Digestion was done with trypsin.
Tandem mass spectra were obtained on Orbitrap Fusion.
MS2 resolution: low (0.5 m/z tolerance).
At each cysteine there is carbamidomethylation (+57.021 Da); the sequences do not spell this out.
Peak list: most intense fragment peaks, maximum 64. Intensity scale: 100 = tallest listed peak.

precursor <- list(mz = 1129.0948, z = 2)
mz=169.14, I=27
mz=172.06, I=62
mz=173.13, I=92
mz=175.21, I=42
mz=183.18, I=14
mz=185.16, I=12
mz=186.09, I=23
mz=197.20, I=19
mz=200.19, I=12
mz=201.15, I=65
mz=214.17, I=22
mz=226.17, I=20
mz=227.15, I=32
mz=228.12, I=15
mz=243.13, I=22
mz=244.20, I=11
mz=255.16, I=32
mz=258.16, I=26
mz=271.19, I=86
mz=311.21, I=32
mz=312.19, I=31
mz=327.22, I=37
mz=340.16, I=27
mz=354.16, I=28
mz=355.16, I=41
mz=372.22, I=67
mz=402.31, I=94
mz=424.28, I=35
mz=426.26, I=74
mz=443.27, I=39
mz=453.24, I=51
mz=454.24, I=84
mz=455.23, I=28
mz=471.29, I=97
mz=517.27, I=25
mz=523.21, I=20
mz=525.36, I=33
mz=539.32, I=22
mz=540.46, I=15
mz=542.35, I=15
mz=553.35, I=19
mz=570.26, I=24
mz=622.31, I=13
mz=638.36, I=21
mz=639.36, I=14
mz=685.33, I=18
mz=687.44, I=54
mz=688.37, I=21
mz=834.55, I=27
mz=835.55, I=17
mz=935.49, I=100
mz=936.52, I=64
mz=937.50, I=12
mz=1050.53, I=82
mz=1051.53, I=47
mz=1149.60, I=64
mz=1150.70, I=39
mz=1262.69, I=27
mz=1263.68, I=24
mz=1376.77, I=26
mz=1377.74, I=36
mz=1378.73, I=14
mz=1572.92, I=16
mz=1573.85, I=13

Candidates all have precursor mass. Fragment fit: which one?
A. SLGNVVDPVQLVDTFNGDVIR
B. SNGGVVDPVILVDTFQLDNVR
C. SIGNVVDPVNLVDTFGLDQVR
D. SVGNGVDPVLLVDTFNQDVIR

C

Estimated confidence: 99%
Interpreted peaks:
175.21 y1
402.31 y3
517.27 y4
687.44 y6
834.55 y7
935.49 y8
1050.53 y9
1149.60 y10
1262.69 y11
1376.77 y12
1572.92 y14
201.15 b2
258.16 b3
372.22 b4
471.29 b5
570.26 b6
685.33 b7
183.18 b2-H2O
354.16 b4-H2O
355.16 b4-NH3
453.24 b5-H2O
454.24 b5-NH3
553.35 b6-NH3
173.13 a2
443.27 a5
542.35 a6
455.23 b5-NH3 M+1
688.37 y6 M+1
835.55 y7 M+1
936.52 y8 M+1
1051.53 y9 M+1
1150.70 y10 M+1
1263.68 y11 M+1
1573.85 y14 M+1